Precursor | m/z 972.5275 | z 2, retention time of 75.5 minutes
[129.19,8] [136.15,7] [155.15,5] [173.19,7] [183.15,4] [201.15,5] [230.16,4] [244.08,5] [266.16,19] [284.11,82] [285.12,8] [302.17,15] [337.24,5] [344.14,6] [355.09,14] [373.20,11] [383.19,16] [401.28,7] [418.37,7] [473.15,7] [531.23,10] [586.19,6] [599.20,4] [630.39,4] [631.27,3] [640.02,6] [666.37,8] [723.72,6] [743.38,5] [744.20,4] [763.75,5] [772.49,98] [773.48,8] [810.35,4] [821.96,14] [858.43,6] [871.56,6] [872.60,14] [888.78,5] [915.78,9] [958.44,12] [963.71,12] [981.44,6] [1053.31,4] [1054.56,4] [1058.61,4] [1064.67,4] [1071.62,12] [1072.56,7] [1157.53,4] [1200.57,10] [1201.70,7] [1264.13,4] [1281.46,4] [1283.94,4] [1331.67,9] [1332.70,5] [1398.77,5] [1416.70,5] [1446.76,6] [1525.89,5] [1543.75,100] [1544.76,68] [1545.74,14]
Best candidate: LSTVPDMELSQLVLRDK
Confidence: 0.99
PTMs: none; Chemical formula: C84H146N22O28S; Calculated monoisotopic mass: 1943.0398 Da; Mass error: +0.4 ppm; Matched intensity: 73%; Bond coverage: 13 of 16; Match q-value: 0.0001; Neutral mass: 1943.040 Da; Order not shown by the fragments: L14-K17
Annotated peaks: y1-H2O = 129.19 | a2 = 173.19 | b2-H2O = 183.15 | b2 = 201.15 | y2-H2O = 244.08 | b3-H2O = 284.11 | b3 = 302.17 | a4 = 373.20 | b4-H2O = 383.19 | y4 = 531.23 | y5 = 630.39 | y11 2+ = 666.37 | y6 = 743.38 | y13 2+ = 772.49 | y14 2+ = 821.96 | y7 = 871.56 | y15 2+ = 872.60 | y16 2+ = 915.78 | y8 = 958.44 | prec-H2O 2+ = 963.71 | y9 = 1071.62 | y9 13C = 1072.56 | y10 = 1200.57 | y10 13C = 1201.70 | y11 = 1331.67 | y11 13C = 1332.70 | y12 = 1446.76 | y13-H2O = 1525.89 | y13 = 1543.75 | y13 13C = 1544.76

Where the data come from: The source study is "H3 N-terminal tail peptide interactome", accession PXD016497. The sample originates from Xenopus laevis. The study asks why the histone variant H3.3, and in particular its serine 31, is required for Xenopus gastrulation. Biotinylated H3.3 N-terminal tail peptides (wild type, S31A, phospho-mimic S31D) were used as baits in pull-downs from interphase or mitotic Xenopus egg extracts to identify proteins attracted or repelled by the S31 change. Conditions of this sample: material: egg extract; extract: biotinylated H3.3 N-terminal tail peptide pull-down, streptavidin beads. Enzymatic digestion was performed using trypsin. MS/MS on Orbitrap Fusion, fragmentation by HCD. Fragment m/z values are accurate only to about 0.5.